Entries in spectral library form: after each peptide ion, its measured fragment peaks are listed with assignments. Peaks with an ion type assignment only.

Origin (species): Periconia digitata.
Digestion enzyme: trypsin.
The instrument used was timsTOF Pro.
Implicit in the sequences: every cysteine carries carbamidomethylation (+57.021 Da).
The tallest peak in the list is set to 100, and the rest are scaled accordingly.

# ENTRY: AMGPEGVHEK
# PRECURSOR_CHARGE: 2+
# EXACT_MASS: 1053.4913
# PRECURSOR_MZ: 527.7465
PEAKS
260.104, 2.17% (b3)
276.156, 3.48% (y2)
340.666, 4.37% (y6-H2O²⁺)
398.203, 18.48% (y7²⁺)
415.163, 1.96% (internal-MGPE)
569.298, 4.93% (y5)
698.339, 2.66% (y6)
795.391, 11.44% (y7)
852.416, 100.00% (y8)
983.448, 11.98% (y9)
1054.484, 37.72% (precursor)
Match probability: 0.99

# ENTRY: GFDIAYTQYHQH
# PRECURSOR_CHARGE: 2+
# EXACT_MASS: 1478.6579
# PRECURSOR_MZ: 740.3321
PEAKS
320.119, 20.72% (b3)
421.190, 15.05% (y3)
433.201, 14.45% (b4)
476.246, 5.86% (a5)
488.710, 4.43% (y7²⁺)
504.242, 11.81% (b5)
530.231, 2.66% (internal-TQYH)
584.249, 14.05% (y4)
667.303, 8.10% (b6)
695.299, 6.05% (y5-NH3)
712.319, 3.58% (y5)
750.344, 3.84% (b7-H2O)
768.346, 4.47% (b7)
813.358, 54.93% (y6)
896.412, 3.51% (b8)
958.394, 5.32% (y7-H2O)
976.423, 82.32% (y7)
1029.443, 11.80% (y8-H2O)
1047.453, 75.05% (y8)
1160.529, 29.86% (y9)
1196.524, 2.42% (b10)
1275.558, 16.89% (y10)
1324.581, 2.31% (b11)
1479.657, 100.00% (precursor)
Match probability: 0.99

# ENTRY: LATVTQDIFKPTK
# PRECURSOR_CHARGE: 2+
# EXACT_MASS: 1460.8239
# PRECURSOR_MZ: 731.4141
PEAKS
327.195, 1.26% (y3-H2O)
345.208, 4.25% (y3)
367.229, 1.65% (y6²⁺)
468.276, 1.56% (b5-H2O)
473.303, 1.78% (y4)
620.370, 2.80% (y5)
630.854, 2.26% (y11-NH3²⁺)
666.366, 1.07% (y12-NH3²⁺)
729.375, 3.38% (b7)
842.456, 1.05% (b8)
848.490, 4.58% (y7)
971.512, 1.21% (b9-H2O)
976.546, 5.89% (y8)
1077.585, 17.35% (y9)
1176.649, 5.76% (y10)
1277.709, 15.59% (y11)
1348.750, 4.46% (y12)
1461.821, 100.00% (precursor)
Match probability: 0.99

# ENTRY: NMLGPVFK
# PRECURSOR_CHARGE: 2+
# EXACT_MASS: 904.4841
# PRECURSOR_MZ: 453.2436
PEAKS
218.093, 1.82% (a2)
254.146, 2.43% (internal-GPV)
294.179, 7.45% (y2)
359.171, 2.93% (b3)
367.229, 1.76% (internal-LGPV)
393.248, 1.94% (y3)
490.301, 14.22% (y4)
547.320, 82.96% (y5)
660.403, 100.00% (y6)
791.447, 10.47% (y7)
Match probability: 0.99

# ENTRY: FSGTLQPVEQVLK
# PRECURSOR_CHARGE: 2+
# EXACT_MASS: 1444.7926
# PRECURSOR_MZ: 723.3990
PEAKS
274.118, 1.60% (b3-H2O)
359.191, 1.80% (internal-SGTL)
365.177, 1.70% (a4)
393.175, 5.94% (b4)
406.748, 1.79% (y7²⁺)
488.256, 2.31% (b5-H2O)
506.257, 8.66% (b5)
553.291, 1.38% (internal-PVEQV)
634.313, 22.13% (b6)
641.366, 2.55% (y12-NH3²⁺)
812.482, 100.00% (y7)
923.513, 11.25% (y8-NH3)
940.540, 29.93% (y8)
959.484, 3.23% (b9)
1053.614, 15.36% (y9)
1193.674, 7.19% (y11-H2O)
1211.706, 9.99% (y11)
1298.725, 4.74% (y12)
Match probability: 0.99